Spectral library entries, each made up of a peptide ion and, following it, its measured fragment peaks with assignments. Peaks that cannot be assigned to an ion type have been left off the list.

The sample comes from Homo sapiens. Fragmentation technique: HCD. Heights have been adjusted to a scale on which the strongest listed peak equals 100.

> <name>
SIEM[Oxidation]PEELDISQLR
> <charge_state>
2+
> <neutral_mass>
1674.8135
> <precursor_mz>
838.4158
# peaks
173.129|44 [a2+];
175.120|16 [y1+];
199.108|6 [int PE-CO];
201.124|22 [b2+];
227.104|11 [int PE];
259.075|8 [int EM[Oxidation]-H2O];
277.086|18 [int EM[Oxidation]];
288.204|6 [y2+];
312.156|8 [b3-H2O+];
330.167|33 [b3+];
356.146|7 [int PEE];
477.204|8 [b4+];
503.295|10 [y4+];
584.259|7 [int PEELD];
600.318|10 [y10++];
616.379|22 [y5+];
731.406|16 [y6+];
806.420|15 [prec-CH4SO++];
844.490|16 [y7+];
973.534|19 [y8+];
1102.576|7 [y9+];
1199.630|100 [y10+];
1282.671|6 [y11-CH4SO+];
1411.709|9 [y12-CH4SO+]
//
Probability correct: 0.99

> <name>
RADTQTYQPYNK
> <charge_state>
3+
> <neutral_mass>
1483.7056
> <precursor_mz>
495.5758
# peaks
129.102|24 [y1-H2O+];
130.086|7 [y1-NH3+];
136.075|100 [Y immonium];
147.113|15 [y1+];
226.118|10 [int QP];
233.128|9 [int PY-CO];
261.123|6 [int PY];
261.157|22 [y2+];
328.161|11 [b6-H2O++];
343.172|17 [b3+];
375.166|8 [int PYN];
424.219|7 [y3+];
426.207|8 [b4-H2O+];
444.219|10 [b4+];
521.271|51 [y4+];
572.278|24 [b5+];
629.297|9 [y10++];
632.305|21 [y5-NH3+];
645.332|8 [a6+];
655.315|17 [b6-H2O+];
673.326|19 [b6+]
//
Probability correct: 0.99